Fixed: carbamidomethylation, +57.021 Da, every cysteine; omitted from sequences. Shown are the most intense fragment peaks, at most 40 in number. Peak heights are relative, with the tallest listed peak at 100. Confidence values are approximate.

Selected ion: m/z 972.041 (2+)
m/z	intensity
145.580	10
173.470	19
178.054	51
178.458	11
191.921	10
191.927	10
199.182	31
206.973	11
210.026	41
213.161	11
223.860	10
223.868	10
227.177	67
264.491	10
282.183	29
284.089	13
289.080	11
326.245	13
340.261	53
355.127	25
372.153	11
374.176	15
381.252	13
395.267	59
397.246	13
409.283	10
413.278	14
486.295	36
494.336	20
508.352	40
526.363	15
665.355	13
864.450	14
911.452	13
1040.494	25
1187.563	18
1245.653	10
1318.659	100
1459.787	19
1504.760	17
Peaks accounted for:
ion	m/z
y5	665.36
y8 +AGA	864.45
y12	1318.66
y14 +SV	1504.76
b2 +II	227.18
b3 +L	340.26
b5 +VS	526.36
b5-H2O	508.35
a2	199.18
int(ILV)	326.25
int(SVPL)	397.25
int(ILVS)	413.28
ID: IILVSVPLEDAGAKEEFL [high, 90%]
Calculated mass: 1942.0663 Da; Explained intensity: 42%; Cleavages seen: 7 of 17; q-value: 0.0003; Neutral mass: 1942.067 Da

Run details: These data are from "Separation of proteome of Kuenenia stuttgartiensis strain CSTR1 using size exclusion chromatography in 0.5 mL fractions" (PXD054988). Derived from Candidatus Kuenenia stuttgartensis. Recorded for this sample: run type: fraction series; strain: CSTR1; material: cell extract; extract: size exclusion fraction F3 (0.5 mL); fraction: F3. The digesting enzyme was trypsin. The mass spectrometer used was Orbitrap Fusion, with HCD as the fragmentation method.